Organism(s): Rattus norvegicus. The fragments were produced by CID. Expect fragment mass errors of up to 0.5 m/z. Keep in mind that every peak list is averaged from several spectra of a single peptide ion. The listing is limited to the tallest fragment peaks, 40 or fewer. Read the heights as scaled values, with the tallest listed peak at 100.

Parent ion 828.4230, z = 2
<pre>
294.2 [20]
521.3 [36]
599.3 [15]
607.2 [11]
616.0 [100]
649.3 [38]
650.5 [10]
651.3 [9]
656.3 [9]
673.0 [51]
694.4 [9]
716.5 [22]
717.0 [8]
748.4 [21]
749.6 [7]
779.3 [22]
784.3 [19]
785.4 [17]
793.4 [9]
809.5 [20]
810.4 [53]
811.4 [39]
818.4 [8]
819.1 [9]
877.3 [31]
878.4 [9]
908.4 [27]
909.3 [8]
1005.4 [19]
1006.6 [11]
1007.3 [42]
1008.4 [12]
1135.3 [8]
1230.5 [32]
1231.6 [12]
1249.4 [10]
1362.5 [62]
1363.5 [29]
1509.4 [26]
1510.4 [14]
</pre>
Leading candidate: Q[Gln->pyro-Glu]LSNPQQEVQNIFK
Match probability: 99%
Modifications: cyclisation to pyroglutamate on Q1 | Chemical formula: C73H114N20O24 | Calculated monoisotopic mass: 1654.8315 Da | Cleavages seen: 11 of 13 | Protein: AP-2 complex subunit alpha-2 (Ap2a2, P18484) | Residues: 842-855
Peak annotations: 521.3 is y(4) | 649.3 is y(5) | 748.4 is y(6) | 877.3 is y(7) | 1005.4 is y(8) | 1230.5 is y(10) | 616.0 is y(10)++ | 673.0 is y(11)++ | 716.5 is y(12)++ | 779.3 is b(7) | 908.4 is b(8) | 1007.3 is b(9) | 1135.3 is b(10) | 1249.4 is b(11) | 1362.5 is b(12) | 1509.4 is b(13) | 294.2 is y(2) or b(3)-H2O | 819.1 is precursor-H2O++ | 749.6 is y(6) isotope | 878.4 is y(7) isotope | 909.3 is b(8) isotope | 1006.6 is y(8) isotope | 1008.4 is b(9) isotope | 1231.6 is y(10) isotope | 1363.5 is b(12) isotope | 1510.4 is b(13) isotope